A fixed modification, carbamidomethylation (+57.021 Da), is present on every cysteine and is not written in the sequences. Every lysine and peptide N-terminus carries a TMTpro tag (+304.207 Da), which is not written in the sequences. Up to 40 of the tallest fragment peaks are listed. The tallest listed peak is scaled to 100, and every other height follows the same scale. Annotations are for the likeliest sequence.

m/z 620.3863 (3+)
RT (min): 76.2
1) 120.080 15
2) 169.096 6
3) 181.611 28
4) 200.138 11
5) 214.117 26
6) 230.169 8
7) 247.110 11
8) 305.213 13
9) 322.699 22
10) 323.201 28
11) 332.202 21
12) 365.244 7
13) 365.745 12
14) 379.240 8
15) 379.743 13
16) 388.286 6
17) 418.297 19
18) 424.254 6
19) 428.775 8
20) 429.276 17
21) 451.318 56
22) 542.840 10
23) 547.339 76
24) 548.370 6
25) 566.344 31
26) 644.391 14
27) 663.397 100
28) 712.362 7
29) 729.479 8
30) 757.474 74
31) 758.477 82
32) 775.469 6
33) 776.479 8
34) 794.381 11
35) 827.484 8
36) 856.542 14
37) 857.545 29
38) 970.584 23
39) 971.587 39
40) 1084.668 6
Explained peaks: 214.117 = internal-VN, 305.213 = tag ion, 323.201 = y3-H2O^2+, 332.202 = y3^2+, 379.743 = y4-H2O^2+, 418.297 = b1, 424.254 = internal-PIVN, 451.318 = y1, 542.840 = y7-H2O^2+, 547.339 = b2, 566.344 = y2, 644.391 = b3, 663.397 = y3, 729.479 = a4, 757.474 = b4, 758.477 = y4-H2O, 776.479 = y4, 856.542 = b5, 970.584 = b6, 1084.668 = y7-H2O
Sequence: LEPIVNLLPDK
Confidence: firm, 99%
PTMs: only the fixed ones | Precursor error: -2.9 ppm | Matched intensity: 70% | Protein: Regulator of MON1-CCZ1 complex (RMC1, Q96DM3) | Location: 363-373

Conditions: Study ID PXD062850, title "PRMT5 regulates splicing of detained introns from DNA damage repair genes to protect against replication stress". Sample species: Homo sapiens. Sample details: material: Merkel cell carcinoma cells. For digestion, trypsin was used. These are HCD spectra acquired on Orbitrap Eclipse.